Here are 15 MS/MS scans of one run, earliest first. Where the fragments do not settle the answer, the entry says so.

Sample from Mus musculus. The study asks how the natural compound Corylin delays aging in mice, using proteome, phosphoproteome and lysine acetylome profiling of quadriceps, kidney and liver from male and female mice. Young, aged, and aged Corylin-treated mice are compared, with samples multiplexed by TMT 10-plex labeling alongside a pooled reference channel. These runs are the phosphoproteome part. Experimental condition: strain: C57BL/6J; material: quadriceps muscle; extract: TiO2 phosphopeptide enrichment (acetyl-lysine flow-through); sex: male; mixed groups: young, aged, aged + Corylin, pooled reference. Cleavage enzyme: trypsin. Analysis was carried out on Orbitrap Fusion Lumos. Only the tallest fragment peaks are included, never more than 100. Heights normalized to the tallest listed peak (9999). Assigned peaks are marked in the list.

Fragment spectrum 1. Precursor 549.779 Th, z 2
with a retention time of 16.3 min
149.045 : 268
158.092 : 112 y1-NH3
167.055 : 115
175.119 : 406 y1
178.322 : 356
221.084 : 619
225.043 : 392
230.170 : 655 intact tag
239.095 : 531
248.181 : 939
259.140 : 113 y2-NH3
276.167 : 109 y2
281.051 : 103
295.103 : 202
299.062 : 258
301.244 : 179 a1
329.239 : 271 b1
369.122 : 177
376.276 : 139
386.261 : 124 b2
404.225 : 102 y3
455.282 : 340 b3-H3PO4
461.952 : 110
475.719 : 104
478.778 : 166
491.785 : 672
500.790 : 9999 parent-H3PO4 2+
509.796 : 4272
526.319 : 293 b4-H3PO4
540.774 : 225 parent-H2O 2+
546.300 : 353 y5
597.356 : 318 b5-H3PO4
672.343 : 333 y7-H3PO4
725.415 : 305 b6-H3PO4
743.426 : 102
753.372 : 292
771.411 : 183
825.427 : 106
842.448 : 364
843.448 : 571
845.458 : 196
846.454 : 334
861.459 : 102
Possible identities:
* (tmt)-VGS(ph)AAQTR (very strong)

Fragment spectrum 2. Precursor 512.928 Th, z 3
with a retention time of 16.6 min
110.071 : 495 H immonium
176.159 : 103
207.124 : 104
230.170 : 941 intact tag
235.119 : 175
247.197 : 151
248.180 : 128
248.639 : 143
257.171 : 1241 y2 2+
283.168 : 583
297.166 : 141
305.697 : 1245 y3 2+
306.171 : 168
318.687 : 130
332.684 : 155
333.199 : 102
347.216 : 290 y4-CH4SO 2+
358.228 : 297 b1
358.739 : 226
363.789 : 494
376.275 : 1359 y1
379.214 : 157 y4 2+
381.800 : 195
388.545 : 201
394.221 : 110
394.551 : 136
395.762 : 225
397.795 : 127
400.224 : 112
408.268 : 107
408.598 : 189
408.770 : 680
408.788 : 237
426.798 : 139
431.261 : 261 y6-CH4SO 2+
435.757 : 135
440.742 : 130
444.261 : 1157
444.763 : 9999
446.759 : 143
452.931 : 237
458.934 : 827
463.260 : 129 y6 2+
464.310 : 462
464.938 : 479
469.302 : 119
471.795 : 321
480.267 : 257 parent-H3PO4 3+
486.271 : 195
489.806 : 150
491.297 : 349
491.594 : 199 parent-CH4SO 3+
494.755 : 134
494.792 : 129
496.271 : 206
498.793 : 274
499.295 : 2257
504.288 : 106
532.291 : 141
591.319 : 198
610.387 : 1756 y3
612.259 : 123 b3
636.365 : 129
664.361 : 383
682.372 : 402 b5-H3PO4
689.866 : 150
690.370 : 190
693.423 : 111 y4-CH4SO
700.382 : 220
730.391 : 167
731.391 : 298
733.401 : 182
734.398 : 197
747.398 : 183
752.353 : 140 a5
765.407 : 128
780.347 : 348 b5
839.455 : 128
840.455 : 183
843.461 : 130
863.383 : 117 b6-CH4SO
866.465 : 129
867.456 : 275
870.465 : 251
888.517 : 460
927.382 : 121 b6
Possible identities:
* (tmt)-QSS(ph)PAM(ox)PHK(tmt) (weak)
* (tmt)-QS(ph)SPAM(ox)PHK(tmt) (very weak)
The site of the modification is ambiguous.

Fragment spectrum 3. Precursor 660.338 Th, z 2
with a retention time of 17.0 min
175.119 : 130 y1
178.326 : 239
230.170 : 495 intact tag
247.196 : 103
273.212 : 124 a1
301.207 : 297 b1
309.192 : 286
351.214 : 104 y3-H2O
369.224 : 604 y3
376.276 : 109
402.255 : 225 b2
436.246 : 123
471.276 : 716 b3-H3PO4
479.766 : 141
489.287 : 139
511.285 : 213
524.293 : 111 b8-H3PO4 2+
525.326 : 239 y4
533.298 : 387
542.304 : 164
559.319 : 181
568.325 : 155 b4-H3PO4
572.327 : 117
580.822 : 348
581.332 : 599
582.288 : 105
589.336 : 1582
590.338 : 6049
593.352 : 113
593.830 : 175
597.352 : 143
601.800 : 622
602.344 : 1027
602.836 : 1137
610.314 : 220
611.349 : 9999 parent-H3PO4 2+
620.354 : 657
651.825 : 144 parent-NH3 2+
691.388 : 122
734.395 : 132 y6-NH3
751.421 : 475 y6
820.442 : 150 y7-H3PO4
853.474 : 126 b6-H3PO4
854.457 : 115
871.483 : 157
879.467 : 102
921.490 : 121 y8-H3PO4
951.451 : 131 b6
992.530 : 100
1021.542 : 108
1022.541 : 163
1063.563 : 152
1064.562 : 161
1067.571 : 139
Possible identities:
* (tmt)-ATS(ph)PERPPR (very strong)

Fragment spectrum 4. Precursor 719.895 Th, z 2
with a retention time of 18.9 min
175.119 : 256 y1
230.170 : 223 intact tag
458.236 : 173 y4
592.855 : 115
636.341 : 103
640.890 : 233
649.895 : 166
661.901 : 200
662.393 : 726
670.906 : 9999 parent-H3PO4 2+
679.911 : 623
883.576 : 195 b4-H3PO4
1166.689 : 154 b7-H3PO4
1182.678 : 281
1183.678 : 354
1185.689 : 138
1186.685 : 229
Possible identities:
* (tmt)-K(tmt)QVS(ph)GPER (strong)

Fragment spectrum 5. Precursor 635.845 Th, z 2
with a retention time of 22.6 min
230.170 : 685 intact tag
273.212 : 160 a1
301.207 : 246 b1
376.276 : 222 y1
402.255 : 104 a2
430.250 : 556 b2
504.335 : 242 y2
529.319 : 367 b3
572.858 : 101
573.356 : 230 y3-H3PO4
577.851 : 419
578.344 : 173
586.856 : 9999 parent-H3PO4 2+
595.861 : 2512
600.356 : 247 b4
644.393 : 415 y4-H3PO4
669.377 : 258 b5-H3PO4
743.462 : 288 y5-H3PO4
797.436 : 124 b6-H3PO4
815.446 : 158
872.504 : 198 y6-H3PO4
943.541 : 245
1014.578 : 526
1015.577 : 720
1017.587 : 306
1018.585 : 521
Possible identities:
* (tmt)-AEVAS(ph)QK(tmt) (very strong)

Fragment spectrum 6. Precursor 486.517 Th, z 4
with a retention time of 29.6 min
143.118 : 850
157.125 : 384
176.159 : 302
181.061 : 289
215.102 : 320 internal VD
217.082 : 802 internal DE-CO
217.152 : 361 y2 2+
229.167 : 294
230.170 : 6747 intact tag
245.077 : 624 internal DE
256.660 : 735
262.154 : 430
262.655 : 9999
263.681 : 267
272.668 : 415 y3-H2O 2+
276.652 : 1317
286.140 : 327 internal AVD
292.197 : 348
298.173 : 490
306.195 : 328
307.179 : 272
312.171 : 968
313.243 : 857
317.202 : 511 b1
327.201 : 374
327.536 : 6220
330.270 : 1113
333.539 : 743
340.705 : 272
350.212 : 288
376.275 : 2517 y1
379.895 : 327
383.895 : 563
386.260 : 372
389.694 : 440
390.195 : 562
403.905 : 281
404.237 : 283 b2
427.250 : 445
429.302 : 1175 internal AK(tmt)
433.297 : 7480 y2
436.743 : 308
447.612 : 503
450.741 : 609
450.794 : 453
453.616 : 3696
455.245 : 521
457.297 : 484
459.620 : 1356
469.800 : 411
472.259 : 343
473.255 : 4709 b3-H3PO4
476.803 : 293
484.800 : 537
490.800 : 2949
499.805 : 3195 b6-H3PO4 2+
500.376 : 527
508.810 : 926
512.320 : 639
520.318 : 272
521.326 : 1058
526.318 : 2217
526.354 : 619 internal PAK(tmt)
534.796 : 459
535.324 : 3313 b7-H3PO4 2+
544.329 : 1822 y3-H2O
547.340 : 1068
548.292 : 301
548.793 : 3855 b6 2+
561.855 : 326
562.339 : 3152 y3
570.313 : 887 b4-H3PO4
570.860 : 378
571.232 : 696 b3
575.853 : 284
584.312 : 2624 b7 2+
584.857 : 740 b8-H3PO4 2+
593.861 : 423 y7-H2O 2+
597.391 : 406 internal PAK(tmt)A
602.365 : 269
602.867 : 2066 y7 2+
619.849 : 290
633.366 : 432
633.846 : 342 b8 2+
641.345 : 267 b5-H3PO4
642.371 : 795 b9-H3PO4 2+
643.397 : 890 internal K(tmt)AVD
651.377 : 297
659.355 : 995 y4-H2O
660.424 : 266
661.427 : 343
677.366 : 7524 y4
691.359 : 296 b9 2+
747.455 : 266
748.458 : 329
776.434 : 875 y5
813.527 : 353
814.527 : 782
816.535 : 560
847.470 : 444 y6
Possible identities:
* (tmt)-SSS(ph)PAK(tmt)AVDEGK(tmt) (strong)
* (tmt)-SS(ph)SPAK(tmt)AVDEGK(tmt) (very weak)
The site of the modification is ambiguous.

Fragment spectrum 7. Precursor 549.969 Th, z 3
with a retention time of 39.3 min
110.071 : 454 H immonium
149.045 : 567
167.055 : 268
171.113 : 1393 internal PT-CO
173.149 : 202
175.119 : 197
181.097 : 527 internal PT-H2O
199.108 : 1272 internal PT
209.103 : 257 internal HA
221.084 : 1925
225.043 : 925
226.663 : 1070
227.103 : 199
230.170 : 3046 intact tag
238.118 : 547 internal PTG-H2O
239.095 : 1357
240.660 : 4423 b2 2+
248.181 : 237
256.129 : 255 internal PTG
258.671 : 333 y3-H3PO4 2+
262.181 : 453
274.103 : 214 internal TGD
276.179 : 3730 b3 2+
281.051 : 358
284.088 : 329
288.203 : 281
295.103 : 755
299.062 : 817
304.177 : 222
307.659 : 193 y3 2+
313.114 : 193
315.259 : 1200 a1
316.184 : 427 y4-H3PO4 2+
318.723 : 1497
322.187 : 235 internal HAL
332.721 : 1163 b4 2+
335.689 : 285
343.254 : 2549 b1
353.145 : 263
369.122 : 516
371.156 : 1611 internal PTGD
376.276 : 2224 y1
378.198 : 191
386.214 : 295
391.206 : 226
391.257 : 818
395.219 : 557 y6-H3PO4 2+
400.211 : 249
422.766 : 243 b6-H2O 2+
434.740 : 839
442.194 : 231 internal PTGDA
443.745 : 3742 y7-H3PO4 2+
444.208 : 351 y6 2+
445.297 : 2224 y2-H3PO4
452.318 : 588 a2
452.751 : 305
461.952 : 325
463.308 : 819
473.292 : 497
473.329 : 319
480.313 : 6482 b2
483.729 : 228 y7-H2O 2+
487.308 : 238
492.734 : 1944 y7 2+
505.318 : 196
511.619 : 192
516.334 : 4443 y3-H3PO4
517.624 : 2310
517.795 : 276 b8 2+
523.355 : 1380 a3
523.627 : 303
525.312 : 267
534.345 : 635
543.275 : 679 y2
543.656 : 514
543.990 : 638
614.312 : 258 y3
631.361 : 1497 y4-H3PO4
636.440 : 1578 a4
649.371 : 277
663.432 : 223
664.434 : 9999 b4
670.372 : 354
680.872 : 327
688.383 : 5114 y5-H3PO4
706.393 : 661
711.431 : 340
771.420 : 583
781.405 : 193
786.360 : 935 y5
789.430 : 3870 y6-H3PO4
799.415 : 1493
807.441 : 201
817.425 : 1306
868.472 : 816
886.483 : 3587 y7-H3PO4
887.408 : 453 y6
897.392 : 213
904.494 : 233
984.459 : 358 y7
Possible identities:
* (tmt)-IHALPTGDAS(ph)K(tmt) (very strong)

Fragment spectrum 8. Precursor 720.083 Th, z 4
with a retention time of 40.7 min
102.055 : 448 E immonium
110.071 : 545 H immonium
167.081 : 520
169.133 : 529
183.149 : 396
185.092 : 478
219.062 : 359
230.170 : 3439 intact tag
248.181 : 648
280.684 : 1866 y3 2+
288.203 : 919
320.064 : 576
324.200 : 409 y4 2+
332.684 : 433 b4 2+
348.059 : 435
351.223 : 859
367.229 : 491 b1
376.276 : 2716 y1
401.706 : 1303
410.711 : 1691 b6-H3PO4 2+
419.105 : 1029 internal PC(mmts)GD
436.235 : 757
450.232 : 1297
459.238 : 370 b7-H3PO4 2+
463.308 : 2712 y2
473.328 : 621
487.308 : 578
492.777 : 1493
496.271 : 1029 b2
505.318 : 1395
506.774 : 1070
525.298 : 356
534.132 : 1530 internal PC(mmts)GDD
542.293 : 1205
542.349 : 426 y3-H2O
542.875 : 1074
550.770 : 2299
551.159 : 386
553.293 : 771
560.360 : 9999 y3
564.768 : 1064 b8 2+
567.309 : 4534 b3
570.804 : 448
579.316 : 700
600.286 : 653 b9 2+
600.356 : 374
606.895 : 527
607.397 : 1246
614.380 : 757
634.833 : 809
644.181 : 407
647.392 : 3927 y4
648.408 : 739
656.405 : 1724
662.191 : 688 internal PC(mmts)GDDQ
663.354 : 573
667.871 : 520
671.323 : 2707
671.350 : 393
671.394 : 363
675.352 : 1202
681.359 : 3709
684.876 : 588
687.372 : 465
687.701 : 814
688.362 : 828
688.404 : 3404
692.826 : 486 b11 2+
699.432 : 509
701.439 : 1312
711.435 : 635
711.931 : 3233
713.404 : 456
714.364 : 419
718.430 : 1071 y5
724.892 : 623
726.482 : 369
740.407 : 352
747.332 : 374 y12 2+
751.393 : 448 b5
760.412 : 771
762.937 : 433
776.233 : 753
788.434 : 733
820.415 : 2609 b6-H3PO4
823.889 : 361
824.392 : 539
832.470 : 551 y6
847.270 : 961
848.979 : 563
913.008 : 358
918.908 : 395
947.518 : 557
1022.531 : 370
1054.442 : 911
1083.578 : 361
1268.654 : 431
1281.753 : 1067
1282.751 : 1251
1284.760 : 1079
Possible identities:
* (tmt)-HEAPSS(ph)PLAGQPC(mmts)GDDQNASPSK(tmt) (strong)

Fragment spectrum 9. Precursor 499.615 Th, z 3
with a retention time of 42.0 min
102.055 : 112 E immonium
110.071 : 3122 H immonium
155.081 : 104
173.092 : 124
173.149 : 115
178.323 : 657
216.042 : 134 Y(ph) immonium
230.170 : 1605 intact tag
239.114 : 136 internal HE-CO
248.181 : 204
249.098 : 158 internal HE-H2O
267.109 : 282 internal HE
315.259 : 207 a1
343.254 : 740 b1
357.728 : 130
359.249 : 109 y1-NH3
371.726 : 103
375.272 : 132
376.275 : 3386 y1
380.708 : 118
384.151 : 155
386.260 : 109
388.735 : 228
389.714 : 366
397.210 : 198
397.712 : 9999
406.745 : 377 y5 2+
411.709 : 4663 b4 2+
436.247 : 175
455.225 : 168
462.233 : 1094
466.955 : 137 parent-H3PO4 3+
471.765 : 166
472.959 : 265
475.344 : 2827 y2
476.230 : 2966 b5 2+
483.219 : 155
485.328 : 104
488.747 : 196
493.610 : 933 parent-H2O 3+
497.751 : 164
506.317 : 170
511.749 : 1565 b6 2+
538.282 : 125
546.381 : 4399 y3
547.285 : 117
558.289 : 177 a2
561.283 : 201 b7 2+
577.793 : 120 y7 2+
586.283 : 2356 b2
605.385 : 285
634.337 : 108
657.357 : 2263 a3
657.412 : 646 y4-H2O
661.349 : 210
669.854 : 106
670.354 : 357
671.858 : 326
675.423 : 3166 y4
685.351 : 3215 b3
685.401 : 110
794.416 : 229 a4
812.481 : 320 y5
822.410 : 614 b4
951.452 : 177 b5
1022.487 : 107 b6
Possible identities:
* (tmt)-LY(ph)VHEAVK(tmt) (very strong)

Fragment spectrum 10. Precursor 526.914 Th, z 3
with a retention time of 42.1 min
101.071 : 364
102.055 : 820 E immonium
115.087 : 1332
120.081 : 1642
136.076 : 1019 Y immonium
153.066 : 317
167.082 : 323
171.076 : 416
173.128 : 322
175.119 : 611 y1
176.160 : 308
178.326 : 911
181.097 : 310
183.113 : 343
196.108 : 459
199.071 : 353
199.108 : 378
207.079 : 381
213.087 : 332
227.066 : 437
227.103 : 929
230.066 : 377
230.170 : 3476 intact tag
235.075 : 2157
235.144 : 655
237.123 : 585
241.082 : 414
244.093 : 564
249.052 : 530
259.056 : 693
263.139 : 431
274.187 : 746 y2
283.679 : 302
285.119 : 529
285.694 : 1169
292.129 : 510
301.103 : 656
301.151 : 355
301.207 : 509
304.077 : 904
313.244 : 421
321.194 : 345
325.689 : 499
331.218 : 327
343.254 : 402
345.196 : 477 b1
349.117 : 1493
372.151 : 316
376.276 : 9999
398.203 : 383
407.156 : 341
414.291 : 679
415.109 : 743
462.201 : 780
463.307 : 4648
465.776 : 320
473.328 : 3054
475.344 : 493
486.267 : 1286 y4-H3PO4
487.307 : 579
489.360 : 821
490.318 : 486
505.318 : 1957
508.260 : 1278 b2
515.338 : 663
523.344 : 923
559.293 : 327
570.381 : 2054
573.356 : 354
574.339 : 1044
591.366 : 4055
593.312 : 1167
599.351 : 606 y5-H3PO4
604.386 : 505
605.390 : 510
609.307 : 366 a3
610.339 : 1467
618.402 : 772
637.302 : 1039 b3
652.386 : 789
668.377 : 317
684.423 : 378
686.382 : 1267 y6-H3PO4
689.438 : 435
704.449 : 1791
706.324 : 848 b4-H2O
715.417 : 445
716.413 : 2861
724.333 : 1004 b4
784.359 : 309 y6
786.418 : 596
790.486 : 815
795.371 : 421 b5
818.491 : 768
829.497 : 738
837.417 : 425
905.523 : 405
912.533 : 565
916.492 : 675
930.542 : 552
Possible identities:
* (tmt)-DYESASLT(ph)EVR (strong)

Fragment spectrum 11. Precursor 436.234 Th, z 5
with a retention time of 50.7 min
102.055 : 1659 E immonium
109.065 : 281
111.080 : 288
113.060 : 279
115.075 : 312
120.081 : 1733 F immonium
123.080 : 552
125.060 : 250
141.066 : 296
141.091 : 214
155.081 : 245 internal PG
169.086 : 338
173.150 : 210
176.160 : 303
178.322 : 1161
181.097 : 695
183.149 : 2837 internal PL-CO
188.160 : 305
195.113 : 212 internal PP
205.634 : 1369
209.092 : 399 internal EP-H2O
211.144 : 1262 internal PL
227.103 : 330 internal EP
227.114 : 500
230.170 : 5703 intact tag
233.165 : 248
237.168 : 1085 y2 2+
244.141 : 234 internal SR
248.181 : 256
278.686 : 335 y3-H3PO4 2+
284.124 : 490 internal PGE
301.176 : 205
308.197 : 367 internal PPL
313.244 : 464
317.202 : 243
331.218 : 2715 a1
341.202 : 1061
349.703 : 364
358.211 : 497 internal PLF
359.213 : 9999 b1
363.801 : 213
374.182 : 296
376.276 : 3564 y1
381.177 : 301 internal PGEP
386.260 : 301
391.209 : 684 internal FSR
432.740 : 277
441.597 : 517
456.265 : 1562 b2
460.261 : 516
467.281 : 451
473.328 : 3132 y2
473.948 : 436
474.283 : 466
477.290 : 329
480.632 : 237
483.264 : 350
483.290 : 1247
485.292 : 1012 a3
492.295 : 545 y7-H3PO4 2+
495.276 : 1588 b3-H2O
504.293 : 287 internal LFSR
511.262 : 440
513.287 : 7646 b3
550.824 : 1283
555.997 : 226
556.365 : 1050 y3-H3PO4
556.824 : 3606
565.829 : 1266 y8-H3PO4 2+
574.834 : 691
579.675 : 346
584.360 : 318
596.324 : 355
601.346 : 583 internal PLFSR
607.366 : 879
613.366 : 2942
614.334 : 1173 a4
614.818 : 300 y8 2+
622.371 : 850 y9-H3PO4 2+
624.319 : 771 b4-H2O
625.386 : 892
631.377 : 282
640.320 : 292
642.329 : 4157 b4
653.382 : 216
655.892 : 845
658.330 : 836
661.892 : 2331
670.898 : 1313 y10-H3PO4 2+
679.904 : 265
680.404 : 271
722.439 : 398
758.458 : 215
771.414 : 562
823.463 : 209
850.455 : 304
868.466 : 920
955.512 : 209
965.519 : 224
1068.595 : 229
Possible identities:
* (tmt)-EPGEPPLFSRPST(ph)PK(tmt) (moderate)
* (tmt)-EPGEPPLFS(ph)RPSTPK(tmt) (very weak)
The site of the modification is ambiguous.

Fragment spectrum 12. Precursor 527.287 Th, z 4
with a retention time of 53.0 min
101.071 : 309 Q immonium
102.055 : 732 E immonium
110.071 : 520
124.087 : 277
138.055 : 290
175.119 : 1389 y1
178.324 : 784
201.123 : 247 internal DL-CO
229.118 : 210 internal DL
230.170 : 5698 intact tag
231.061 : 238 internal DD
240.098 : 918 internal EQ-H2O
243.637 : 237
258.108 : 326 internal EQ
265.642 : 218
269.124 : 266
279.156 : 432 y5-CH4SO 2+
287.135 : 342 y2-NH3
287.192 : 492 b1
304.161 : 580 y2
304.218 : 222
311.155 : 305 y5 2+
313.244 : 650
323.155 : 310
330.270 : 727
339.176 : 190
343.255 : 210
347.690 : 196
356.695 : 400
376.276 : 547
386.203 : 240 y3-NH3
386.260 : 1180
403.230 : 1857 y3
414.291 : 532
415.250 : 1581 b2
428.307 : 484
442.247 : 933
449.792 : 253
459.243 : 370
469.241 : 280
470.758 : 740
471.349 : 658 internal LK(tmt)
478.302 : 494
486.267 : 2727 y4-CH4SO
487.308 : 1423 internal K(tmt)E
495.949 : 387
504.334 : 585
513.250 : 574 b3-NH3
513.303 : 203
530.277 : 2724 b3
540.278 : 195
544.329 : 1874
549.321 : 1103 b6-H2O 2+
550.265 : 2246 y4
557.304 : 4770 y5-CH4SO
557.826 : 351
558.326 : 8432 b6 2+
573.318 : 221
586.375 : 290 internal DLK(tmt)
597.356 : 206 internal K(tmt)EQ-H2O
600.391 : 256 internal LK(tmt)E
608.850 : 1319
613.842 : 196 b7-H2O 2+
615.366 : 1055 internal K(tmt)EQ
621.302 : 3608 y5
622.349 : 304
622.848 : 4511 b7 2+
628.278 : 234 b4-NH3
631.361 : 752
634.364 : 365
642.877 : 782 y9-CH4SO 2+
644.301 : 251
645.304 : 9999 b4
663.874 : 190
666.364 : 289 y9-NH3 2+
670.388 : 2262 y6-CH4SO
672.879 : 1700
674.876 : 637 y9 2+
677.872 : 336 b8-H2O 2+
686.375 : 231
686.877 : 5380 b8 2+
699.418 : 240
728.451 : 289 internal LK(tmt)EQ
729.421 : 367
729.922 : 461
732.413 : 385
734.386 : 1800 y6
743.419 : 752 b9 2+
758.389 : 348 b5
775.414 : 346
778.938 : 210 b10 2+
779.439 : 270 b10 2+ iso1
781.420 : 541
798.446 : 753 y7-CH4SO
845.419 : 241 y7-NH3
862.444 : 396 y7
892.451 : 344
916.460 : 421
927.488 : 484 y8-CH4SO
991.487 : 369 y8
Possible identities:
* (tmt)-GQDDLK(tmt)EQLAM(ox)VER (very strong)

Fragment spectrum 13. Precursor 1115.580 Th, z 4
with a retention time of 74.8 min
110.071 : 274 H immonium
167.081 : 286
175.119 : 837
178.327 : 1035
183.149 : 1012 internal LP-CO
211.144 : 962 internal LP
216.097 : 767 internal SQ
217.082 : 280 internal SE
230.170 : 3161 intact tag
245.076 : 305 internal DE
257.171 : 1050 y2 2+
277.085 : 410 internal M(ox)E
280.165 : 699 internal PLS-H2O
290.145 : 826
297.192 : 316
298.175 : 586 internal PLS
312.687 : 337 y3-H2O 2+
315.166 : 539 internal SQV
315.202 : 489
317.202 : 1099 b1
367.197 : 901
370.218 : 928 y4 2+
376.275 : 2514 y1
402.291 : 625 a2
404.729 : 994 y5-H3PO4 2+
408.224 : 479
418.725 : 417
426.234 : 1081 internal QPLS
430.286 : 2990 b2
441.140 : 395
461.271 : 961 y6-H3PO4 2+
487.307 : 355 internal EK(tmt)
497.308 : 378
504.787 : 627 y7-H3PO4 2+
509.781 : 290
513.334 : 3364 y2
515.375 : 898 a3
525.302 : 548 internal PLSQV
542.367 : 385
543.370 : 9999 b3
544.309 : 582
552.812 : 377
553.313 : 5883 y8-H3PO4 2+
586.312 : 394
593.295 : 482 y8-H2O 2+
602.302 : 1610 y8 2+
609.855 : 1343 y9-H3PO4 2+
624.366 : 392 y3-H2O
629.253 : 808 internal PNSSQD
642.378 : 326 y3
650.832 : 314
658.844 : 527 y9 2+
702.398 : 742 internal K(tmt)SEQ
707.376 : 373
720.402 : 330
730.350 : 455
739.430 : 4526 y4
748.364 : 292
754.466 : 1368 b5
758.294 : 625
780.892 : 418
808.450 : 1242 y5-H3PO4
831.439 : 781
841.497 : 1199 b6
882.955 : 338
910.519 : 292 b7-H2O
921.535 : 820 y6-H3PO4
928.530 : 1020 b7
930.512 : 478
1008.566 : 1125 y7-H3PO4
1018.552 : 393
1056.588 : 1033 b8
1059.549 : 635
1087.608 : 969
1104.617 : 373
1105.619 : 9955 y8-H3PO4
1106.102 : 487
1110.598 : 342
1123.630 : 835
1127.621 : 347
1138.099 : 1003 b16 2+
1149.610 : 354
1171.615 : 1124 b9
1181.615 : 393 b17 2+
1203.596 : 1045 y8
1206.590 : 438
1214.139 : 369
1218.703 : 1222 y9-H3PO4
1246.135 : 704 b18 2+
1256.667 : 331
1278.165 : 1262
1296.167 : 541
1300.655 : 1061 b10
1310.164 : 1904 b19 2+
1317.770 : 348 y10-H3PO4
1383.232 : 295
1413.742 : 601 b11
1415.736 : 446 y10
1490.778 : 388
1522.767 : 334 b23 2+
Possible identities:
* (tmt)-SLLPNSSQDELM(ox)EVEK(tmt)SEQPLSQVLPSLS(ph)PEHK(tmt) (very strong)

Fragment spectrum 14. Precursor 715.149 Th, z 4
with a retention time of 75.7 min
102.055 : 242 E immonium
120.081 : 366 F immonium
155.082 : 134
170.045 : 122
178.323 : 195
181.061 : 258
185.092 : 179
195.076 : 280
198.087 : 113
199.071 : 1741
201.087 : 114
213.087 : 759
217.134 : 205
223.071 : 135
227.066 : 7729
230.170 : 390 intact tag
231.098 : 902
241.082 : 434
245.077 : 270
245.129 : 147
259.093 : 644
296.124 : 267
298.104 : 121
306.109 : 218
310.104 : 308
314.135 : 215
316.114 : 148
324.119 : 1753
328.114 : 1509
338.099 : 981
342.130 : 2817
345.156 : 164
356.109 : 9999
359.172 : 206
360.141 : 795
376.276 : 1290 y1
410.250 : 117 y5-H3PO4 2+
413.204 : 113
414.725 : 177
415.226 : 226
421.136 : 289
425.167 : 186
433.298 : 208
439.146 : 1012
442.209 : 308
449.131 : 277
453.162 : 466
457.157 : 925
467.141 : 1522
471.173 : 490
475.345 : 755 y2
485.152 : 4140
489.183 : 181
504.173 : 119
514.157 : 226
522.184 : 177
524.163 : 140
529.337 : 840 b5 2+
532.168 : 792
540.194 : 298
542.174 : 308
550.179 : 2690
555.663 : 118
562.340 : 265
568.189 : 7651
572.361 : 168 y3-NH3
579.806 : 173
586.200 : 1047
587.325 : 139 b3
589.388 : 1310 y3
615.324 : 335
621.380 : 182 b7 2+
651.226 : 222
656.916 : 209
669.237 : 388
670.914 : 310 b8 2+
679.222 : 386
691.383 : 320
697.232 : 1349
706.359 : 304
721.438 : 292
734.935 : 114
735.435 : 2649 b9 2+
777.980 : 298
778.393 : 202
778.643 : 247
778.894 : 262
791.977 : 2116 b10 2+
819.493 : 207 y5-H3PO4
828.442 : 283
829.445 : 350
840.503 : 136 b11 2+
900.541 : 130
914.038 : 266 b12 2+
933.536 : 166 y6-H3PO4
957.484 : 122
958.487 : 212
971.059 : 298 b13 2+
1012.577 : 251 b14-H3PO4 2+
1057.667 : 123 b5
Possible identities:
* (tmt)-DIEIK(tmt)PSVELPFNT(ph)FNVK(tmt) (very strong)

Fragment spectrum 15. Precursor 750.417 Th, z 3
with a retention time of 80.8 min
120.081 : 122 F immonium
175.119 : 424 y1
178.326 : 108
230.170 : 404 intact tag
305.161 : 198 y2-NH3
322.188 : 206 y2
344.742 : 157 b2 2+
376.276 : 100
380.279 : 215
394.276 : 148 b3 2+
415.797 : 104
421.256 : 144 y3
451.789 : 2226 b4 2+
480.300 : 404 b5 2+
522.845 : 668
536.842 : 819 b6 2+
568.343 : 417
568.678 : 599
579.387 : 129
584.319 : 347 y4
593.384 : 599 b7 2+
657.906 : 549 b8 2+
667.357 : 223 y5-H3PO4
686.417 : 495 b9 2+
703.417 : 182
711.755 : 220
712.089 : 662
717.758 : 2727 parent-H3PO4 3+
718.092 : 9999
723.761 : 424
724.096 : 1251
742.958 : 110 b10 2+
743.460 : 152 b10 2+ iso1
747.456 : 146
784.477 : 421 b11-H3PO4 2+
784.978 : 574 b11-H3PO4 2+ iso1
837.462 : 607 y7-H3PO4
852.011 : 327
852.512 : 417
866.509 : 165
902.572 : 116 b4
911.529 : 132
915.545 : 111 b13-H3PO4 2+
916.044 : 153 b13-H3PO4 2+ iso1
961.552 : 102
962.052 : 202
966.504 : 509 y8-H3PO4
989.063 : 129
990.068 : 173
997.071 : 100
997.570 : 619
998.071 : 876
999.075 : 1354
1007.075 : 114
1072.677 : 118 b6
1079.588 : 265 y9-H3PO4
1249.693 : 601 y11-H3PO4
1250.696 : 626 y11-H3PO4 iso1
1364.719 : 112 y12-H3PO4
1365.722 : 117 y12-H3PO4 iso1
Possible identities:
* (tmt)-TK(tmt)VDGLLEGLT(ph)YVFR (very strong)